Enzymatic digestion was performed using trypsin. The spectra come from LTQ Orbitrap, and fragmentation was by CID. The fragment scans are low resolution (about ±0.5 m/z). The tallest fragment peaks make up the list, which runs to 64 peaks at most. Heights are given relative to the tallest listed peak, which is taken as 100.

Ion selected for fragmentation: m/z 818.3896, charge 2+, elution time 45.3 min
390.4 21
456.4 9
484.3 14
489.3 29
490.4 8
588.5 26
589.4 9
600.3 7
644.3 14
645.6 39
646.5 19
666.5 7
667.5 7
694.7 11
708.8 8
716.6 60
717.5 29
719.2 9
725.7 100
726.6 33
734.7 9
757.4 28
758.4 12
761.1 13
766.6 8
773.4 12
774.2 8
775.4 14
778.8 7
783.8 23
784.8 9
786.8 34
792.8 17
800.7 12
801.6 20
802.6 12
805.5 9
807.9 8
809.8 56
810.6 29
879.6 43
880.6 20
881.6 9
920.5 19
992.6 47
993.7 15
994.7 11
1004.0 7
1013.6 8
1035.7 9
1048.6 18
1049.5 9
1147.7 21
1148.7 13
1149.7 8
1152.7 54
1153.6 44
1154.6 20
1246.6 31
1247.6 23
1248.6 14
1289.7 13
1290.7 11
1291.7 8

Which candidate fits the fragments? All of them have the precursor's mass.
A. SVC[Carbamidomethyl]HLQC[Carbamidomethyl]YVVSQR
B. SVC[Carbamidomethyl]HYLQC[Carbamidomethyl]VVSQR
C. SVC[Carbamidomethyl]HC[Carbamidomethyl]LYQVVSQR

Answer: C

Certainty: 99%
Marked peaks: y3 390.4 | a4 456.4 | b4 484.3 | y4 489.3 | y4 M+1 490.4 | y5 588.5 | y5 M+1 589.4 | b5 644.3 | y10^2+ 645.6 | y6 716.6 | y6 M+1 717.5 | y11^2+ 725.7 | b6 757.4 | b6 M+1 758.4 | precursor-H2O^2+ 809.8 | y7 879.6 | y7 M+1 880.6 | b7 920.5 | y8 992.6 | y8 M+1 993.7 | b8 1048.6 | b8 M+1 1049.5 | b9 1147.7 | b9 M+1 1148.7 | y9 1152.7 | y9 M+1 1153.6 | b10 1246.6 | b10 M+1 1247.6 | y10 1289.7 | y10 M+1 1290.7